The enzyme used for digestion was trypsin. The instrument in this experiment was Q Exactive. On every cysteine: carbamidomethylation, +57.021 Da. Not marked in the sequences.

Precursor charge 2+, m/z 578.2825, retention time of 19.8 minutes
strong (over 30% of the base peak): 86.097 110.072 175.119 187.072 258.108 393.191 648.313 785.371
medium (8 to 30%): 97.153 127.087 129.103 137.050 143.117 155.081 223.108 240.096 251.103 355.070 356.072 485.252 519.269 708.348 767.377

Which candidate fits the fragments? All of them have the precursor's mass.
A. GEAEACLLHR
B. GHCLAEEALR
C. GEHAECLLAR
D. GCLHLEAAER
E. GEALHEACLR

Choice E, GEALHEACLR.

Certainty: 99%
Assigned peaks: 86.097 -> immonium L/I; 110.072 -> immonium H; 175.119 -> y1; 187.072 -> b2; 240.096 -> b3-H2O; 258.108 -> b3; 393.191 -> y6(2+); 485.252 -> y8(2+); 519.269 -> y4; 648.313 -> y5; 785.371 -> y6